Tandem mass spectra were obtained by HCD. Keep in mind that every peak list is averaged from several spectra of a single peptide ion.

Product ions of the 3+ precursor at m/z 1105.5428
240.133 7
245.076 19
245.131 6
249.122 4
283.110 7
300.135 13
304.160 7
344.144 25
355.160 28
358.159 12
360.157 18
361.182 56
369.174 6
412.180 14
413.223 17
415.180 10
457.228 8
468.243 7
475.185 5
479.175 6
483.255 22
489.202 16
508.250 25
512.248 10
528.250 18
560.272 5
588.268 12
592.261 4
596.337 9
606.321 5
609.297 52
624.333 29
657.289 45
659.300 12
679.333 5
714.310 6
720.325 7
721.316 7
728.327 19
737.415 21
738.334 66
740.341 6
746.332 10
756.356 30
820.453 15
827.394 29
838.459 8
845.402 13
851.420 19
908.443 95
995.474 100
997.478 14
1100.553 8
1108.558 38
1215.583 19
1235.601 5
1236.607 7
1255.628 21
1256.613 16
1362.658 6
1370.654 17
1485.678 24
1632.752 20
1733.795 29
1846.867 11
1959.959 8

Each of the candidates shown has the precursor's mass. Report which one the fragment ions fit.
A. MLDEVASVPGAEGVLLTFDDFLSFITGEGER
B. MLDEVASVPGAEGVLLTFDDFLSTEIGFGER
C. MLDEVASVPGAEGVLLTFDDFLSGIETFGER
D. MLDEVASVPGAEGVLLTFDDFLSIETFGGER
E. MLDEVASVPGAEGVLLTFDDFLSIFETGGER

Candidate C: MLDEVASVPGAEGVLLTFDDFLSGIETFGER.

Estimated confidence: 99%
Fragment annotation: 245.076: int. DE, 245.131: b2, 249.122: int. TF, 304.160: y2, 344.144: int. DEV, 355.160: int. PGAE, 358.159: int. LDE, 360.157: b3, 361.182: y3, 412.180: int. PGAEG, 415.180: int. DEVA, 457.228: int. LDEV, 479.175: int. TFDD, 489.202: b4, 508.250: y4, 560.272: a5, 588.268: b5, 609.297: y5, 659.300: b6, 720.325: y6-H2O, 721.316: y6-NH3, 728.327: b7-H2O, 738.334: y6, 746.332: b7, 827.394: b8-H2O, 845.402: b8, 851.420: y7, 908.443: y8, 995.474: y9, 1108.558: y10, 1235.601: y23++, 1255.628: y11, 1256.613: y11 M+1, 1370.654: y12, 1485.678: y13, 1632.752: y14, 1733.795: y15, 1846.867: y16, 1959.959: y17